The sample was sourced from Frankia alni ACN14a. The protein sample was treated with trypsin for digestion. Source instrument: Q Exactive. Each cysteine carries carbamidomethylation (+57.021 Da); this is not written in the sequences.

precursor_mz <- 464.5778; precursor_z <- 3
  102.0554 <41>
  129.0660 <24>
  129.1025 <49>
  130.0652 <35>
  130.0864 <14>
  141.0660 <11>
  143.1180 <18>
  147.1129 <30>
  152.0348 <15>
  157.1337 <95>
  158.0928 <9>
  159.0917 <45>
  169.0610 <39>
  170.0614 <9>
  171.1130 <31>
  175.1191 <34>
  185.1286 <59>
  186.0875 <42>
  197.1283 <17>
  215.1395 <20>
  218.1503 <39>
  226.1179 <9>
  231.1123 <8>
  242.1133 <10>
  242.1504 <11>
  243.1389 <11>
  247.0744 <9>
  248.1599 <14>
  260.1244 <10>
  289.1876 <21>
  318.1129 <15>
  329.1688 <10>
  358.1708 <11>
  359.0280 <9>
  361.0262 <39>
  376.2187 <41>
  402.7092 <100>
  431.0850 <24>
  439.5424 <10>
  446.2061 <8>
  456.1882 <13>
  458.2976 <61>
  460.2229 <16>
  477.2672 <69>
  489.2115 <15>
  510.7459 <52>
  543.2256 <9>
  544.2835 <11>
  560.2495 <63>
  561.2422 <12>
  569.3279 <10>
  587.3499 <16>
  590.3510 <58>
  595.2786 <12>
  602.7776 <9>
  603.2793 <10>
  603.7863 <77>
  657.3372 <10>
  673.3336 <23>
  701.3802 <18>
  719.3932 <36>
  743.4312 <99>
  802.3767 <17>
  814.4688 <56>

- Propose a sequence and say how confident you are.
  NKDMALELTSAAK
Conf.: 0.99
Lower-ranked matches: none close

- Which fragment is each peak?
  imm. E 102.0554 | y1-H2O 129.1025 | y1-NH3 130.0864 | y1 147.1129 | y2 218.1503 | b2-NH3 226.1179 | int(TSA-H2O) 242.1133 | int(TSA) 260.1244 | y3 289.1876 | int(DMA) 318.1129 | b3 358.1708 | y4 376.2187 | int(KDMA) 446.2061 | y5 477.2672 | b4 489.2115 | b5-NH3 543.2256 | b5 560.2495 | y6 590.3510 | b6 673.3336 | y7-H2O 701.3802 | y7 719.3932 | b7 802.3767 | y8-H2O 814.4688

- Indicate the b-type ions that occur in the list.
  b3, b4, b5, b6 and b7.